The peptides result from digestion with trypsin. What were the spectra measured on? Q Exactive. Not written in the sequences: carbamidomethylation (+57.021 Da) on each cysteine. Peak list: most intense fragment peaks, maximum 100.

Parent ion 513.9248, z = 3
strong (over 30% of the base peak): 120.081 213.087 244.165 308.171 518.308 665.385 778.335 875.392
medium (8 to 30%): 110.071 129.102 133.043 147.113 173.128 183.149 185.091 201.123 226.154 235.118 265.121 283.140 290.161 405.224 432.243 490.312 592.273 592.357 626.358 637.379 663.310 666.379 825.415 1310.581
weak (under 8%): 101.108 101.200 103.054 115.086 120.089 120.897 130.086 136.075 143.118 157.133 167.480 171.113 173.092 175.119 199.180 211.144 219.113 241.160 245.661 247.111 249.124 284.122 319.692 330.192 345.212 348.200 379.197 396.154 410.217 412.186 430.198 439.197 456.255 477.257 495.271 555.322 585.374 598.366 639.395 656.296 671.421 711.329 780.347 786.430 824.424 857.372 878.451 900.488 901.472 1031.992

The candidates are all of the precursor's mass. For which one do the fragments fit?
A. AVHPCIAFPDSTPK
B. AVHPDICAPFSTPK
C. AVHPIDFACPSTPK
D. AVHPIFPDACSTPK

D fits best. Matched b and y ions stand at 7 for A, 8 for B, 8 for C and 13 for D.

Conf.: secure
Peak labels: 101.108 = immonium K, 110.071 = immonium H, 120.081 = immonium F, 129.102 = y1-H2O, 130.086 = y1-NH3, 133.043 = immonium C(cam), 143.118 = a2, 147.113 = y1, 171.113 = b2, 183.149 = PI-CO internal, 185.091 = PD-CO internal, 211.144 = PI internal, 213.087 = PD internal, 226.154 = y2-H2O, 235.118 = HP internal, 244.165 = y2, 284.122 = PDA internal, 290.161 = b3-H2O, 308.171 = b3, 345.212 = y3, 348.200 = HPI internal, 405.224 = b4, 432.243 = y4, 490.312 = a5, 495.271 = HPIF internal, 518.308 = b5, 592.273 = y5, 637.379 = a6, 663.310 = y6, 665.385 = b6, 778.335 = y7, 857.372 = y8-H2O, 875.392 = y8